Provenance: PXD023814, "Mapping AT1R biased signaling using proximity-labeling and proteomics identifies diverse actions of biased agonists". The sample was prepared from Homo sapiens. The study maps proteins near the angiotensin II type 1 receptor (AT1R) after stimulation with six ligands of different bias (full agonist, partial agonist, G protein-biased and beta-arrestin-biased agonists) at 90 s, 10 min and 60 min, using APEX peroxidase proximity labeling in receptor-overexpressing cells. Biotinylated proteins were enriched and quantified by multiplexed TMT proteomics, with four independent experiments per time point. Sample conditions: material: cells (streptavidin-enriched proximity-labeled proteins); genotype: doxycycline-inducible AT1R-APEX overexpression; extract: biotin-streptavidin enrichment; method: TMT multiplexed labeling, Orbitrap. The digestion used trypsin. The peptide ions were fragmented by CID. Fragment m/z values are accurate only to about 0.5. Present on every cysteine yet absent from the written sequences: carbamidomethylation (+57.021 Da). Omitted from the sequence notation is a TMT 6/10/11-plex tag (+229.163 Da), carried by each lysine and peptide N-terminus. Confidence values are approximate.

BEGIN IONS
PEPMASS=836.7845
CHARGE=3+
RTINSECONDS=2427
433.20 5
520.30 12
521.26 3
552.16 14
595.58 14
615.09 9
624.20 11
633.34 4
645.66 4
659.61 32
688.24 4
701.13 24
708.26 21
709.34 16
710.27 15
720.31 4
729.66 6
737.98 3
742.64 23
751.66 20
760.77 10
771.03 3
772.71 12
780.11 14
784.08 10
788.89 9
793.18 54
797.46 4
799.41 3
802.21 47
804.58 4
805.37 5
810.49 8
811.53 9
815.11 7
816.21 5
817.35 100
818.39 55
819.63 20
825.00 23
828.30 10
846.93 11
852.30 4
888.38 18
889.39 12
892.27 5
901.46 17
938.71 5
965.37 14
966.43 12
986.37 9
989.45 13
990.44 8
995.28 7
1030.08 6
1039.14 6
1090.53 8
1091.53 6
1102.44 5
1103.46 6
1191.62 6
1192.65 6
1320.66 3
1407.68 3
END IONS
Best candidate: SYLDSGIHSGATTTAPSLSGK
P(correct): 0.99
Precursor mass error: +1.7 ppm; Backbone bonds with an ion: 14 of 20; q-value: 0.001; Termini: one end was not made by the enzyme; Residues the ladder does not order: S1-D4, S5-G6, S9-G10, G20-K21
Fragment ions:
- y2+, 433.20
- y3+, 520.30
- y3+ iso1, 521.26
- b8++, 552.16
- b10++, 624.20
- y4+, 633.34
- b11++, 659.61
- b4+, 708.26
- y5+, 720.31
- b13++, 760.77
- y14++, 772.71
- y6-H2O+, 799.41
- y6+, 817.35
- y6+ iso1, 818.39
- b6+, 852.30
- y7+, 888.38
- y7+ iso1, 889.39
- y17++, 901.46
- b7+, 965.37
- y8+, 989.45
- y8+ iso1, 990.44
- y9+, 1090.53
- y9+ iso1, 1091.53
- b8+, 1102.44
- y10+, 1191.62